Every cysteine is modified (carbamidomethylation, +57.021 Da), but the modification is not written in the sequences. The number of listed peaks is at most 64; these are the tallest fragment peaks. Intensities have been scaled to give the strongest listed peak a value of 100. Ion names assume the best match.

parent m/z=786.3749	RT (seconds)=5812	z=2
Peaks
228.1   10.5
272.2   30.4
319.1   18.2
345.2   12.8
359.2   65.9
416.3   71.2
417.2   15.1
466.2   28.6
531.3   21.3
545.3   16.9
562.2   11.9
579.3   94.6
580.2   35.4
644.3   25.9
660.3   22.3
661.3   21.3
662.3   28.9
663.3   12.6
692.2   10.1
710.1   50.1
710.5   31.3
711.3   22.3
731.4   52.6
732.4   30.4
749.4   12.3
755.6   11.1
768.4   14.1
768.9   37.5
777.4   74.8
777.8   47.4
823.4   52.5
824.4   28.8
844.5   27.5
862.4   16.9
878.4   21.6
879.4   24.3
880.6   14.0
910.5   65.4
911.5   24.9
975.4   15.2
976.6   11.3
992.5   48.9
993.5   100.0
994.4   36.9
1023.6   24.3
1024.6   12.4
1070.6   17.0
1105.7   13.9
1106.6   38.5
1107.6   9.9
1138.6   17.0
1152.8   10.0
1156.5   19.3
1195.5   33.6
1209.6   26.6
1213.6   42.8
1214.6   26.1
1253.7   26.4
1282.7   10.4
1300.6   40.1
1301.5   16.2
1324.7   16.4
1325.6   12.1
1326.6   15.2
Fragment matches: 272.2 is y2 +PR | 359.2 is y3 +S | 416.3 is y4 +G | 579.3 is y5 +Y | 710.1 is y6 +M | 823.4 is y7 +L | 910.5 is y8 +S | 1023.6 is y9 +L | 1209.6 is y11 +GE | 662.3 is b7 | 749.4 is b8 +S | 862.4 is b9 +L | 993.5 is b10 +M | 1156.5 is b11 +Y | 1213.6 is b12 +G | 1300.6 is b13 +S | 562.2 is y5-17 | 692.2 is y6-18 | 345.2 is b4-18 | 531.3 is b6-18 | 644.3 is b7-18 | 731.4 is b8-18 | 1138.6 is b11-18 | 1195.5 is b12-18 | 777.4 is p-18^2+ | 417.2 is y4 isotope | 580.2 is y5 isotope | 663.3 is b7 isotope | 732.4 is b8-18 isotope | 824.4 is y7 isotope | 911.5 is y8 isotope | 994.4 is b10 isotope | 1024.6 is y9 isotope | 1214.6 is b12 isotope | 1301.5 is b13 isotope
Likeliest peptide: GGTFGELSLMYGSPR
Match probability: 0.99
Modified residues: none
Elemental formula: C69H106N18O22S
Calculated monoisotopic mass: 1570.7450 Da
Precursor error: -6.2 ppm
Share of listed intensity explained: 67%
Bonds covered: 9 of 14
Species: Prymnesium parvum

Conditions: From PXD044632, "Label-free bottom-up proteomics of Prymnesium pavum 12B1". Sample species: Prymnesium parvum. The protease here was trypsin. Which instrument and fragmentation? Orbitrap Fusion and CID. Expect fragment mass errors of up to 0.5 m/z.